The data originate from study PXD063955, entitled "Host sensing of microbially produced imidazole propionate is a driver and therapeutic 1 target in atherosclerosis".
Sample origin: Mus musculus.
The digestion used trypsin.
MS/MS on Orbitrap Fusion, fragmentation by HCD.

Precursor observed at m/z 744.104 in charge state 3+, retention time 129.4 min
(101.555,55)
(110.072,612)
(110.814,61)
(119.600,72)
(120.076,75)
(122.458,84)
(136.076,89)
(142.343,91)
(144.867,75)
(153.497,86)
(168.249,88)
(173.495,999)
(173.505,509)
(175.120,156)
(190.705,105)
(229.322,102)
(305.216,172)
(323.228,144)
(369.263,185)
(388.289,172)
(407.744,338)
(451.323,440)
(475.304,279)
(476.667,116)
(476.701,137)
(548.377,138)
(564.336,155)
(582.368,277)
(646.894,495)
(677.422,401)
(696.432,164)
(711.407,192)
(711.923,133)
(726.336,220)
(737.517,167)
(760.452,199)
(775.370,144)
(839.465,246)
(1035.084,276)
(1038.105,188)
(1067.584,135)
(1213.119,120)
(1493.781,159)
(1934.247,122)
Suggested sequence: [TMTpro]-K[TMTpro]PDTIEVQQ[Deamidated]MK[TMTpro]
Confidence: confident, 98%
Modifications: a TMTpro tag on the N-terminus, a TMTpro tag on K1, deamidation on Q9 and a TMTpro tag on K11
Formula: C80[13C]21H171N17[15N]6O29S
Theoretical neutral mass: 2229.2860 Da
Matched intensity: 34%
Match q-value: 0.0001
Residues the ladder does not order: P2-D3, T4-I5
Ion assignments: {"y1 +K[TMTpro]": 451.323, "y2 +M": 582.368, "y3 +Q[Deamidated]": 711.407, "y4 +Q": 839.465, "y6 +EV": 1067.584, "y10": 1493.781, "b1 +[TMTpro]-K[TMTpro]": 737.517, "b1(2+)": 369.263, "b3(2+) +PD": 475.304, "b6(2+) +TIE": 646.894, "b7(2+) +V": 696.432, "b8(2+) +Q": 760.452, "whole tag": 305.216}